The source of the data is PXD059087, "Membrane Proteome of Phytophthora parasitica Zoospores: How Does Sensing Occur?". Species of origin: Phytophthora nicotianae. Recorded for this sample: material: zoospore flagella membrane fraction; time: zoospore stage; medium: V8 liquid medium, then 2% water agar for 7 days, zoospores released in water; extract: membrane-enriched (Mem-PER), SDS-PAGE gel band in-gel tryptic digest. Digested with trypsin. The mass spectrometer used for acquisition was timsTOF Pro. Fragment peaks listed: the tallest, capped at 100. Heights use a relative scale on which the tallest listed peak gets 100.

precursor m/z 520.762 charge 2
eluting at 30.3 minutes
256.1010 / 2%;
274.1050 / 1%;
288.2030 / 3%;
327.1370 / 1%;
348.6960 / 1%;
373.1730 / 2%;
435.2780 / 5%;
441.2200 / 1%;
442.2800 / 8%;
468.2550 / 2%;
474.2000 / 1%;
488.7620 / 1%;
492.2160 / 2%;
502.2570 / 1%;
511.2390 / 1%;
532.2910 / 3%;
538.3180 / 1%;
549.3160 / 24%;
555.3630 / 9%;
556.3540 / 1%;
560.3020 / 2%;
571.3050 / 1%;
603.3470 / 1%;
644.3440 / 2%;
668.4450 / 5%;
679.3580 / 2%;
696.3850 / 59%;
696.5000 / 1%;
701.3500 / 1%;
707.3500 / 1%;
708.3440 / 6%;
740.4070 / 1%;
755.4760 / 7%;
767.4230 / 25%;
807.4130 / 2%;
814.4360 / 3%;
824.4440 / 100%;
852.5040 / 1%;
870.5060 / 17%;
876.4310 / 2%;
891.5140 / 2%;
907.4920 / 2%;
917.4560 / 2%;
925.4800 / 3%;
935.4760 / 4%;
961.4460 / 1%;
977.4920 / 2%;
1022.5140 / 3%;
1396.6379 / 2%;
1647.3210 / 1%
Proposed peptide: DTGAFNFIR - high, 99%
Monoisotopic mass: 1039.5087 Da
Matched intensity: 69%
Bond coverage: 6 of 8
Peak identities: 288.2030 y2, 435.2780 y3, 549.3160 y4, 696.3850 y5, 348.6960 y5(2+), 767.4230 y6, 824.4440 y7, 274.1050 b3, 492.2160 b5, 532.2910 y4-NH3, 679.3580 y5-NH3, 807.4130 y7-NH3, 907.4920 y8-H2O, 474.2000 b5-H2O
Further peaks fit a co-eluting peptide: AVDSLIPIGR/2 at m/z 520.81, with 373.1730 b4, 442.2800 y4, 555.3630 y5, 668.4450 y6, 755.4760 y7, 870.5060 y8